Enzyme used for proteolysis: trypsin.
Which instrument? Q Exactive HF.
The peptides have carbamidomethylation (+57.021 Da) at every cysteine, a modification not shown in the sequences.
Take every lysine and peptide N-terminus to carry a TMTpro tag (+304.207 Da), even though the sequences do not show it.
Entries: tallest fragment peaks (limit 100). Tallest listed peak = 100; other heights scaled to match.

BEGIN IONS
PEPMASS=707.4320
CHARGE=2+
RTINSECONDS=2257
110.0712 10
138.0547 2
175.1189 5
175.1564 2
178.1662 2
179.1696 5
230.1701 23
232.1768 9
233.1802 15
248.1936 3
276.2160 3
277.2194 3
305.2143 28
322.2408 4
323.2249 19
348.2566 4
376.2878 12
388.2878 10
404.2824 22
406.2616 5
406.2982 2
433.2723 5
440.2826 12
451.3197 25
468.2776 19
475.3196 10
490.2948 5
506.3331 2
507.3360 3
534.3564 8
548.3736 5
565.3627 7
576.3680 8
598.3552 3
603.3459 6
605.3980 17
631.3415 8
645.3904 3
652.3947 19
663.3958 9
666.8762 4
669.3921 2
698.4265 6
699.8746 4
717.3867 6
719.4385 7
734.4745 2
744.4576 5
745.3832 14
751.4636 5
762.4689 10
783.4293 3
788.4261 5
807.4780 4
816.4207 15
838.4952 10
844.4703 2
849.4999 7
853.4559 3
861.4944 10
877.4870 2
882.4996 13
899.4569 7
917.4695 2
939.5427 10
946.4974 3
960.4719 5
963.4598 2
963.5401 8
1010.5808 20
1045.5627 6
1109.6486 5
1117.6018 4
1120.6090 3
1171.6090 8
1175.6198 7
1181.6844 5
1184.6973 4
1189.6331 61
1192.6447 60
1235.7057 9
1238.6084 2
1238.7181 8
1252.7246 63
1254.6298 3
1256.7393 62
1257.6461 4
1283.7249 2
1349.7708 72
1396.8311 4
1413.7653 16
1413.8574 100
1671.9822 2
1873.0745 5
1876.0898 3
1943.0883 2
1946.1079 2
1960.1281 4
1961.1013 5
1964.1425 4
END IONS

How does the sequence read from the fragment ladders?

Precursor m/z = 707.4320, charge = 2+, neutral mass = 1412.849 Da.

From the C-terminus, the y series, with water plus one proton (19.018) as its origin:
y1 451.3197: +432.3019 = K(+304.21)
y2 565.3627: +114.0430 = N
y3 652.3947: +87.0320 = S
y4 751.4636: +99.0689 = V
y5 838.4952: +87.0316 = S
y6 939.5427: +101.0475 = T
y7 1010.5808: +71.0381 = A
The last y ion falls 403.28 short of MH+, which corresponds to V with the terminal +304.21

b-ion series, N-terminus onward, starting at 1.007 (a proton):
b1 404.2824: +403.2751 = V with the terminal +304.21
b2 475.3196: +71.0372 = A
b3 576.3680: +101.0484 = T
b4 663.3958: +87.0278 = S
b5 762.4689: +99.0731 = V
b6 849.4999: +87.0310 = S
b7 963.5401: +114.0402 = N
From: last b ion; to: whole peptide (MH+ - H2O); difference: 432.31 = K(+304.21)

This spectrum was matched to VATSVSNK, which has a computed mass of 1412.848 Da.

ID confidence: 0.99
Identified fragments:
451.3197,y1
565.3627,y2
652.3947,y3
751.4636,y4
838.4952,y5
939.5427,y6
1010.5808,y7
404.2824,b1
475.3196,b2
576.3680,b3
663.3958,b4
762.4689,b5
849.4999,b6
963.5401,b7
645.3904,b4-H2O
744.4576,b5-H2O
376.2878,a1
548.3736,a3
734.4745,a5
698.4265,p-H2O²⁺
1413.8574,p
305.2143,intact tag